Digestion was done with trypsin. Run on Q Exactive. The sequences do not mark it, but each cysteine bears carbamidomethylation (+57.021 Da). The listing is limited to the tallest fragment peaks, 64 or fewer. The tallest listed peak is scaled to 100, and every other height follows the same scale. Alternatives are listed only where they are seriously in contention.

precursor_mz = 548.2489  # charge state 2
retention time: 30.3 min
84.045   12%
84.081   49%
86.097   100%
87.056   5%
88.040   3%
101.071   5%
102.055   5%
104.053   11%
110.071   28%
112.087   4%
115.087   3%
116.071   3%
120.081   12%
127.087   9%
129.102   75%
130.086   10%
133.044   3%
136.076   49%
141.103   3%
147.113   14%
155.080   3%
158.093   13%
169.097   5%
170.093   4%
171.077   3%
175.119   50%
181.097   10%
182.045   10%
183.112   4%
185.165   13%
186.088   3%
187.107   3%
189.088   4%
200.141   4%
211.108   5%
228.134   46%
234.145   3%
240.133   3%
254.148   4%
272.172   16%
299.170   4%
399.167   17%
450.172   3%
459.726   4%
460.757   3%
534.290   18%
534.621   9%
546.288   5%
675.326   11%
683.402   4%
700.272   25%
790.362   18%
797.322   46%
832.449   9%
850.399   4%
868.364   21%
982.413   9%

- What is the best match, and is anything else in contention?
    INAPSYCDR: 99%

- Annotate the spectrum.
  86.097,Imm-L/I
175.119,y1
136.076,Imm-Y
228.134,b2
797.322,y6
700.272,y5
868.364,y7
399.167,y6++
158.093,y1-NH3
982.413,y8
169.097,int. AP
211.108,b2-NH3
87.056,Imm-N
200.141,a2
299.170,b3
112.087,Imm-R-NH3
88.040,Imm-D
133.044,Imm-C(cam)
141.103,int. AP-CO
450.172,y3
186.088,int. NA

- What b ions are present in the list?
  b2 and b3.

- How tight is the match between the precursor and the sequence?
  Theoretical m/z = 548.2480, thus error = +1.6 ppm.

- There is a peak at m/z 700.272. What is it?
  m/z 700.272 is assigned as y5, that is, the last 5 residues (SYCDR), charge 1+.

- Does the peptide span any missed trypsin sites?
  Count: 0.